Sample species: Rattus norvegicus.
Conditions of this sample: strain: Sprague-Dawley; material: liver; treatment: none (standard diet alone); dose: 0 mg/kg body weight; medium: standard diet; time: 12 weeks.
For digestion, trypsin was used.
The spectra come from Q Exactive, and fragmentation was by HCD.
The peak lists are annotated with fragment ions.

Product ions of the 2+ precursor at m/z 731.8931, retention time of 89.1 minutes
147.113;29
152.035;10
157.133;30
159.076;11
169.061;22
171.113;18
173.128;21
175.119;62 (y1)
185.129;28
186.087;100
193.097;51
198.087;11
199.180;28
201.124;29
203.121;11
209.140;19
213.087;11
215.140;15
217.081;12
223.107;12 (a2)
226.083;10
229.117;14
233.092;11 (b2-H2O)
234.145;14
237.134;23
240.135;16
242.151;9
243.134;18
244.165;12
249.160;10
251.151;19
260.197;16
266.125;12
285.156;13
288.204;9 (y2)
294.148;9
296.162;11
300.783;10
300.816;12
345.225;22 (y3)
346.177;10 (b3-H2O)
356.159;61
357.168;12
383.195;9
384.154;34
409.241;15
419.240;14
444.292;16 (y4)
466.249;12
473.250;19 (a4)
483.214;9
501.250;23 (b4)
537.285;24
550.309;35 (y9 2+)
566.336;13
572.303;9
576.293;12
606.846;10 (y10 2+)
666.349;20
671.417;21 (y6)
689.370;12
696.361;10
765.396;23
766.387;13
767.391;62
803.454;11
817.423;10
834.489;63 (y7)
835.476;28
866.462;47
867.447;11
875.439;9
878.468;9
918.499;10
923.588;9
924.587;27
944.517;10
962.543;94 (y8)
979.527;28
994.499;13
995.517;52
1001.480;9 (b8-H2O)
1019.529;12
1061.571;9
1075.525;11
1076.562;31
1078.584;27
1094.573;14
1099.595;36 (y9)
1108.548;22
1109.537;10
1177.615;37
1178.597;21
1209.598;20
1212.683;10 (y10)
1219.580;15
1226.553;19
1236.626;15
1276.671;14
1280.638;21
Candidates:
1. YSLHQYNIVGLR (near certain)
Monoisotopic mass: 1461.7728 Da
Error: -0.8 ppm
Matched intensity: 22%
Species: Rattus norvegicus
Neutral mass: 1461.772 Da